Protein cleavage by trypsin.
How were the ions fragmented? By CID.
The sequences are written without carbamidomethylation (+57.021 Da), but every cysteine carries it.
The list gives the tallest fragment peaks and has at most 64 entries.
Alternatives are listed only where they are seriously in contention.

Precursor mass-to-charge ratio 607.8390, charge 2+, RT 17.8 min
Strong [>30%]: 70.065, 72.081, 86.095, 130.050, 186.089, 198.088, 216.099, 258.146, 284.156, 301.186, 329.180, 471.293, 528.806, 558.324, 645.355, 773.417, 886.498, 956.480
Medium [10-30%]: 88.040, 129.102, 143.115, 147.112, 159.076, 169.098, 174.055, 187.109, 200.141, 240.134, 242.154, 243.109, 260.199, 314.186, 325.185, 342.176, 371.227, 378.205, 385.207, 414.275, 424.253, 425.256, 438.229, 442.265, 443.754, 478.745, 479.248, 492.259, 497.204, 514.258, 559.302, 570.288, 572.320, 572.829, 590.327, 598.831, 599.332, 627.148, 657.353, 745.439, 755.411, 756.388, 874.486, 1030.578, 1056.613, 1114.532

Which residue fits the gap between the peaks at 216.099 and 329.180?
The distance between the peaks is 113.081, which fits the residue mass of leucine or isoleucine (L/I), 113.084.

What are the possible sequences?
ASGLLQSSPNLK, 0.99

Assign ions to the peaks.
{"y1": 147.112, "y2": 260.199, "y4": 471.293, "y5": 558.324, "y6": 645.355, "y7": 773.417, "y8": 886.498, "y8 2+": 443.754, "y10": 1056.613, "y10 2+": 528.806, "y11 2+": 572.320, "b2": 159.076, "b3": 216.099, "b4": 329.180, "b5": 442.265, "b7": 657.353, "y1-H2O": 129.102, "y7-H2O": 755.411, "y7-NH3": 756.388, "y7-H2O 2+": 378.205, "b3-H2O": 198.088, "b5-H2O": 424.253, "a4": 301.186, "parent-H2O 2+": 598.831, "parent-NH3 2+": 599.332, "internal SGL-H2O": 240.134, "internal SGL": 258.146, "internal PNL": 325.185, "internal SGLL": 371.227, "imm. P": 70.065, "imm. L/I": 86.095}

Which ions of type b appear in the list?
b2, b3, b4, b5 and b7.

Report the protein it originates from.
A-kinase anchoring protein 3 (AKAP3, A0A3Q2HIA1), residues 210 to 221.

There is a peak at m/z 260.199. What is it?
What appears at m/z 260.199 is y2, namely the last 2 residues (LK), charge 1+.